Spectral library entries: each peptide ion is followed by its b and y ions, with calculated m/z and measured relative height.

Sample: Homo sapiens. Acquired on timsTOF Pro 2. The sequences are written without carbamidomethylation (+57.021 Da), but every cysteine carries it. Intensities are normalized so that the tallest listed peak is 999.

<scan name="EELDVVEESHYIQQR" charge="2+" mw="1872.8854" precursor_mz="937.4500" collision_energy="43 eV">
<m_z>259.092 487.203 586.272 707.383 814.383 931.474 1060.517 1189.560 1288.628</m_z>
<RelativeIntensity>844 590 699 259 622 999 363 368 563</RelativeIntensity>
<assignment>"b2" "b4" "b5" "y5" "b7" "y7" "y8" "y9" "y10"</assignment>
</scan>

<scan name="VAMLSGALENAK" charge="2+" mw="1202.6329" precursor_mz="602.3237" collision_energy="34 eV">
<m_z>415.237 461.235 574.320 630.328 645.357 702.378 743.412 789.410 902.494 1033.535</m_z>
<RelativeIntensity>446 454 464 124 491 732 459 999 454 200</RelativeIntensity>
<assignment>"b4" "y4" "y5" "b7" "y6" "y7" "b8" "y8" "y9" "y10"</assignment>
</scan>

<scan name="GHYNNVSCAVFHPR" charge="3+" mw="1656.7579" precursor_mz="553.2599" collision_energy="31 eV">
<m_z>272.172 328.187 358.151 409.231 443.721 472.194 487.237 502.206 536.771 556.299 586.237 593.793 625.275 650.814 655.367 685.305 726.405 772.337 886.435 932.368 973.467 1003.405 1072.536 1102.474 1186.579</m_z>
<RelativeIntensity>437 403 169 300 194 243 377 276 248 571 999 274 54 211 450 213 206 435 213 180 454 73 135 141 269</RelativeIntensity>
<assignment>"y2" "y5²⁺" "b3" "y3" "y7²⁺" "b4" "y8²⁺" "b9²⁺" "y9²⁺" "y4" "b5" "y10²⁺" "b11²⁺" "y11²⁺" "y5" "b6" "y6" "b7" "y7" "b8" "y8" "b9" "y9" "b10" "y10"</assignment>
</scan>

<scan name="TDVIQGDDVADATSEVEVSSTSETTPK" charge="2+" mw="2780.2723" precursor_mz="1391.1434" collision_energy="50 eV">
<m_z>446.261 763.383 844.368 850.415 937.447 943.437 1014.474 1036.516 1129.501 1165.558 1200.538 1264.627 1301.586 1393.669 1480.701 1517.660 1581.749 1616.729</m_z>
<RelativeIntensity>529 470 567 567 422 999 398 475 359 335 466 402 524 601 500 674 330 398</RelativeIntensity>
<assignment>"y4" "y7" "b8" "y8" "y9" "b9" "b10" "y10" "b11" "y11" "b12" "y12" "b13" "y13" "y14" "b15" "y15" "b16"</assignment>
</scan>

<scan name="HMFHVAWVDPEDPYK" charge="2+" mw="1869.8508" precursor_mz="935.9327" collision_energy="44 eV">
<m_z>310.176 407.229 416.175 522.256 553.234 652.302 723.340 748.351 863.378 909.419 962.447 1123.514 1148.526 1219.563 1220.567 1464.636 1602.759</m_z>
<RelativeIntensity>258 999 412 211 316 252 222 999 387 346 269 123 338 285 349 255 151</RelativeIntensity>
<assignment>"y2" "y3" "b3" "y4" "b4" "b5" "b6" "y6" "y7" "b7" "y8" "b9" "y9" "y10" "b10" "b12" "y13"</assignment>
</scan>

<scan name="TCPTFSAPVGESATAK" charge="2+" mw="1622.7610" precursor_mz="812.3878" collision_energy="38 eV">
<m_z>262.086 319.198 460.186 607.254 765.324 859.452 930.489 1017.521 1164.589 1362.690</m_z>
<RelativeIntensity>954 704 643 726 863 386 870 515 605 999</RelativeIntensity>
<assignment>"b2" "y3" "b4" "b5" "b7" "y9" "y10" "y11" "y12" "y14"</assignment>
</scan>

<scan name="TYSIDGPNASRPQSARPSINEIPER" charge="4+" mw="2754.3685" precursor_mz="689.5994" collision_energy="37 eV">
<m_z>265.118 352.150 401.214 514.298 580.261 643.341 757.384 797.421 870.468 957.500 1054.553</m_z>
<RelativeIntensity>999 673 989 637 382 576 398 556 581 413 464</RelativeIntensity>
<assignment>"b2" "b3" "y3" "y4" "b5" "y5" "y6" "y14²⁺" "y7" "y8" "y9"</assignment>
</scan>

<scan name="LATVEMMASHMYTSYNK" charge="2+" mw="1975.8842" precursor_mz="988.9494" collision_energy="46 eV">
<m_z>511.251 514.287 775.362 1130.494 1332.571 1365.600</m_z>
<RelativeIntensity>930 721 981 278 903 999</RelativeIntensity>
<assignment>"y4" "b5" "y6" "y9" "y11" "b12"</assignment>
</scan>

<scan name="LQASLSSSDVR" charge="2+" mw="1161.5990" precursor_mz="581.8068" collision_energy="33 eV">
<m_z>242.150 274.187 400.219 476.246 513.303 563.278 650.310 763.394 850.427 889.426 921.464 1049.522</m_z>
<RelativeIntensity>914 417 520 733 386 498 556 814 405 324 999 520</RelativeIntensity>
<assignment>"b2" "y2" "b4" "y4" "b5" "y5" "y6" "y7" "y8" "b9" "y9" "y10"</assignment>
</scan>

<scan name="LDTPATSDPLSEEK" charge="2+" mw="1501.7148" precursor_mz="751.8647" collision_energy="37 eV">
<m_z>229.118 276.155 330.166 405.198 427.219 492.230 498.256 599.304 605.314 702.367 801.362 817.394 904.426 1005.474 1011.499 1076.511 1173.563 1274.611</m_z>
<RelativeIntensity>180 208 285 599 465 285 268 188 265 351 297 328 248 288 220 485 999 394</RelativeIntensity>
<assignment>"b2" "y2" "b3" "y3" "b4" "y4" "b5" "b6" "y5" "y6" "b8" "y7" "y8" "y9" "b10" "y10" "y11" "y12"</assignment>
</scan>